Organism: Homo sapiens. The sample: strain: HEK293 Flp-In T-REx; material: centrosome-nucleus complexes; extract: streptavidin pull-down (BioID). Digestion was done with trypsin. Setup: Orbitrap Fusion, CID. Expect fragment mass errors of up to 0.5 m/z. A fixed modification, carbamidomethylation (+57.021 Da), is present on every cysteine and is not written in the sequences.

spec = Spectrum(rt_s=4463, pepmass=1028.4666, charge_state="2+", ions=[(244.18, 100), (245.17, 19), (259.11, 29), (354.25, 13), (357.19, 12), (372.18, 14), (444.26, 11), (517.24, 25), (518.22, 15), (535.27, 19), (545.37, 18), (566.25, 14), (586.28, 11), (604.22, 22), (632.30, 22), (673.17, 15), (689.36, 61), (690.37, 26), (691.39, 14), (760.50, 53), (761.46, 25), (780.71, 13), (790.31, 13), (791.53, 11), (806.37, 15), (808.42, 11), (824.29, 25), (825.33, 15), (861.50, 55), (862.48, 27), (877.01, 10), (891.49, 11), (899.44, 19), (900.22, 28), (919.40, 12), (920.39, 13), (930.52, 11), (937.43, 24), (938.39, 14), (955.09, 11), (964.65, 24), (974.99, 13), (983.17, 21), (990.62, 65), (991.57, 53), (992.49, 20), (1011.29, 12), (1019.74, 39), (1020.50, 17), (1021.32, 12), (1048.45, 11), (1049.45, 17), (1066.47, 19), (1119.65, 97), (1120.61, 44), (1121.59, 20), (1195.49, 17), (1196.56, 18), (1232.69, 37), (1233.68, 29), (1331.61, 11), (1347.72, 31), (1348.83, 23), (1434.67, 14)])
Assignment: EELM(diox)SSDLEETAGSTSIPK
ID confidence: 90%
Other candidates: -
Mass error: -0.7 ppm; Intensity explained: 74%; Bonds covered: 16 of 18; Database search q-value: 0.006; From protein: Nucleolar protein 56 (NOP56, O00567); Location: 515-533; Measured neutral mass: 2054.919 Da; Order not fixed by the main ion series: P18-K19
Assignments: y2 (244.18), y3 (357.19), y4 (444.26), y5 (545.37), y6 (632.30), y7 (689.36), y8 (760.50), y9 (861.50), y10 (990.62), y11 (1119.65), y12 (1232.69), y13 (1347.72), y14 (1434.67), y17^2 (899.44), b2 (259.11), b3 (372.18), b4 (535.27), b7 (824.29), b8 (937.43), b9 (1066.47), b10 (1195.49), b3-18 (354.25), b4-18 (517.24), b5-18 (604.22), b7-18 (806.37), b8-18 (919.40), b9-18 (1048.45), precursor-18^2 (1019.74), y7 iso1 (690.37), y8 iso1 (761.46), b7 iso1 (825.33), y9 iso1 (862.48), b8 iso1 (938.39), y10 iso1 (991.57), y11 iso1 (1120.61), y12 iso1 (1233.68), y13 iso1 (1348.83)